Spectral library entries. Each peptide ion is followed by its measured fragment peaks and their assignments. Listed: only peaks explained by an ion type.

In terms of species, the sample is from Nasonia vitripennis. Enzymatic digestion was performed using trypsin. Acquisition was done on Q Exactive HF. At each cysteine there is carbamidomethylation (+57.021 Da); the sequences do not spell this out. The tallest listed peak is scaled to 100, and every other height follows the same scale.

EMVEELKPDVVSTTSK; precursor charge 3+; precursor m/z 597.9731
	129.102 59 (y(1)-H2O)
	147.112 6 (y(1))
	185.092 27 (int. PD-CO)
	201.123 8 (int. VE-CO)
	213.086 5 (int. PD)
	229.118 17 (int. VE)
	233.095 29 (a(2))
	234.144 10 (y(2))
	242.186 13 (int. LK)
	243.079 8 (b(2)-H2O)
	259.092 17 (int. EE)
	261.090 17 (b(2))
	312.153 5 (int. PDV)
	335.191 6 (y(3))
	342.147 11 (b(3)-H2O)
	358.160 16 (int. VEE)
	372.174 6 (int. EEL)
	436.237 6 (y(4))
	440.249 4 (int. KPDV)
	467.246 5 (y(9)^2)
	471.185 4 (b(4)-H2O)
	523.272 30 (y(5))
	531.296 16 (y(10)^2)
	600.229 5 (b(5)-H2O)
	622.339 16 (y(6))
	643.351 14 (y(12)-H2O^2)
	652.356 8 (y(12)^2)
	707.876 14 (y(13)-H2O^2)
	716.879 25 (y(13)^2)
	721.411 8 (y(7))
	766.413 18 (y(14)^2)
	836.436 7 (y(8))
	915.466 5 (y(9)-H2O)
	933.487 100 (y(9))
	1053.482 5 (b(9)-H2O)
	1061.591 7 (y(10))
Est. probability: 99%

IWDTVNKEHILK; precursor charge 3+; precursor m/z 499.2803
	110.071 16 (Imm-H)
	129.102 100 (y(1)-H2O)
	130.086 48 (y(1)-NH3)
	147.112 84 (y(1))
	159.091 50 (Imm-W)
	173.129 19 (int. TV-CO)
	201.123 24 (int. TV)
	260.196 52 (y(2))
	272.175 50 (a(2))
	300.170 20 (b(2))
	510.333 15 (y(4))
	541.322 40 (y(9)^2)
	562.282 18 (b(9)^2)
	598.834 70 (y(10)^2)
	610.313 24 (b(10)-NH3^2)
	683.363 36 (y(11)-NH3^2)
	691.871 80 (y(11)^2)
	881.520 37 (y(7))
Est. probability: 99%

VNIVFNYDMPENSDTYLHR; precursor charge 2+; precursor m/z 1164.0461
	175.119 16 (y(1))
	214.119 69 (b(2))
	312.178 13 (y(2))
	327.202 73 (b(3))
	425.261 10 (y(3))
	426.269 21 (b(4))
	474.270 10 (int. NIVF)
	573.342 8 (b(5))
	588.324 8 (y(4))
	689.374 23 (y(5))
	891.432 9 (y(7))
	1005.474 14 (y(8))
	1155.536 7 (precursor-NH3^2)
	1231.570 100 (y(10))
	1362.613 37 (y(11))
	1477.637 36 (y(12))
	1640.703 24 (y(13))
	1754.755 29 (y(14))
	1901.823 38 (y(15))
Est. probability: 99%

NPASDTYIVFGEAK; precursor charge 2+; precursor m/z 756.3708
	120.081 40 (Imm-F)
	129.102 77 (y(1)-H2O)
	130.086 24 (y(1)-NH3)
	136.075 27 (Imm-Y)
	147.112 51 (y(1))
	169.097 38 (int. PA)
	184.107 22 (a(2))
	195.075 28 (b(2)-NH3)
	212.103 73 (b(2))
	218.149 27 (y(2))
	265.129 22 (b(3)-H2O)
	266.112 46 (b(3)-NH3)
	283.139 30 (b(3))
	404.214 33 (y(4))
	551.283 51 (y(5))
	650.353 100 (y(6))
	763.436 34 (y(7))
	926.497 33 (y(8))
	1027.546 30 (y(9))
	1142.573 23 (y(10))
	1229.602 57 (y(11))
	1300.654 30 (y(12))
Est. probability: 99%

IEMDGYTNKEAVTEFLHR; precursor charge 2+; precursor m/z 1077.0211
	175.119 47 (y(1))
	215.139 13 (a(2))
	243.133 24 (b(2))
	312.176 30 (y(2))
	425.261 18 (y(3))
	572.332 41 (y(4))
	701.368 18 (y(5))
	802.415 77 (y(6))
	804.410 16 (y(13)^2)
	824.411 16 (y(14)-NH3^2)
	832.920 90 (y(14)^2)
	890.434 24 (y(15)^2)
	901.491 39 (y(7))
	955.956 56 (y(16)^2)
	972.525 72 (y(8))
	1020.478 20 (y(17)^2)
	1068.008 45 (precursor-H2O^2)
	1068.509 100 (precursor-NH3^2)
	1101.565 93 (y(9))
	1181.507 24 (b(10))
	1229.655 34 (y(10))
	1252.555 17 (b(11))
	1343.710 46 (y(11))
	1351.616 16 (b(12))
	1444.749 73 (y(12))
	1664.851 16 (y(14))
	1779.868 12 (y(15))
	1978.933 18 (b(17))
Est. probability: 99%